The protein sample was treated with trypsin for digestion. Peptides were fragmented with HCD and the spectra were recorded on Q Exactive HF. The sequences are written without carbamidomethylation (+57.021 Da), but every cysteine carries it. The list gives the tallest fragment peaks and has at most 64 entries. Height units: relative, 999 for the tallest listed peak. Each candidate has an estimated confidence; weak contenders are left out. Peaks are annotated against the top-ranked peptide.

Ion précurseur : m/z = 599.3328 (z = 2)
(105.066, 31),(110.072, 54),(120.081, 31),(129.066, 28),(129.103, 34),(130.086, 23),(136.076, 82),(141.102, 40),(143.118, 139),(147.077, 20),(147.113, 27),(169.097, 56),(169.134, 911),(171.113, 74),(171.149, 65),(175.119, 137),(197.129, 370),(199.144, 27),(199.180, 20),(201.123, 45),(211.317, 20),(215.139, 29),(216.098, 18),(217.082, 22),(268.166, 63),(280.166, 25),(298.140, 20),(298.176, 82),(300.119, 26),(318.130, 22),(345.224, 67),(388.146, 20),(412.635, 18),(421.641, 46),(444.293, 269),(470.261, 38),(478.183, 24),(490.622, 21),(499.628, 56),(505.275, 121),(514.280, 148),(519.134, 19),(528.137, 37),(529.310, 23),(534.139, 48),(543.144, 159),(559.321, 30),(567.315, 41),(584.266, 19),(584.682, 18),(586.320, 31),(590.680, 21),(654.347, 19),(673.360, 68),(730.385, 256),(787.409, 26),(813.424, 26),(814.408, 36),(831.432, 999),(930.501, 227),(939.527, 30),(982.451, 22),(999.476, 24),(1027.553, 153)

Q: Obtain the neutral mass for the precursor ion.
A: A neutral mass of 1196.651 Da follows from (m/z − 1.00728) × 2.

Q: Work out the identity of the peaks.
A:
* 175.119 = y1 +R
* 345.224 = y3 +GI
* 444.293 = y4 +V
* 559.321 = y5 +D
* 673.360 = y6 +N
* 730.385 = y7 +G
* 831.432 = y8 +T
* 930.501 = y9 +V
* 1027.553 = y10 +P
* 514.280 = y10^2
* 171.113 = b2 +VA
* 268.166 = b3 +P
* 813.424 = y8-18
* 814.408 = y8-17
* 505.275 = y10-18^2
* 143.118 = a2
* 141.102 = internal AP-28
* 169.097 = internal AP
* 169.134 = internal PV-28
* 197.129 = internal PV
* 201.123 = internal VT
* 280.166 = internal PVT-18
* 298.176 = internal PVT
* 388.146 = internal TGND
* 584.266 = internal PVTGND

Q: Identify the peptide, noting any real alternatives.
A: VAPVTGNDVGIR - 0.99

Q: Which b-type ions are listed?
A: b2 and b3.

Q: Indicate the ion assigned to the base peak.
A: The peak at m/z 831.432 belongs to y8, i.e. the last 8 residues (TGNDVGIR), charge 1+.

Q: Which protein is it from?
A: Syntenin-1 (SDCBP, O00560), residues 93 to 104.

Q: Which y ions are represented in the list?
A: y1, y3, y4, y5, y6, y7, y8, y9 and y10.